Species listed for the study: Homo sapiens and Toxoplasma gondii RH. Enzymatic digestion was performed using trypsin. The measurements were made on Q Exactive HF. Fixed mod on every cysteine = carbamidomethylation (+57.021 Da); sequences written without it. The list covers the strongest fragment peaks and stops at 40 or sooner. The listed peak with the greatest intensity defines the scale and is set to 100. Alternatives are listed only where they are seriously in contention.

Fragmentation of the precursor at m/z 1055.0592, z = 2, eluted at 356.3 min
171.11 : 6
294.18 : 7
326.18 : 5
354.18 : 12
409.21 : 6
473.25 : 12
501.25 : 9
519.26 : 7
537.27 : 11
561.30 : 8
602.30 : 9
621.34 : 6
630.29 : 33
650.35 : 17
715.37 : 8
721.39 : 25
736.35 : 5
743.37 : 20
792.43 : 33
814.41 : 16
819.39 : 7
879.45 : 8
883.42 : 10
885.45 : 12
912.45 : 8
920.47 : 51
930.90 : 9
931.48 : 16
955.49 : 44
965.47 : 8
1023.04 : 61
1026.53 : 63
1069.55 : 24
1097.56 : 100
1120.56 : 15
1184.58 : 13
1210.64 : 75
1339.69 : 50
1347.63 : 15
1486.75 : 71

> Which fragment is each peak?
294.18 -> y2, 409.21 -> y3, 537.27 -> y4, 650.35 -> y5, 721.39 -> y6, 792.43 -> y7, 955.49 -> y8, 1026.53 -> y9, 1097.56 -> y10, 1210.64 -> y11, 1339.69 -> y12, 1486.75 -> y13, 920.47 -> y18(2+), 171.11 -> b2, 519.26 -> y4-H2O, 354.18 -> PGAGA internal, 501.25 -> PGAGAF internal

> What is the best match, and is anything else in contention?
#1 AVVPGAGAFEIAAYAALQDFK (99%)

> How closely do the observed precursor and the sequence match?
The error is +4.6 ppm relative to the theoretical m/z of 1055.0544.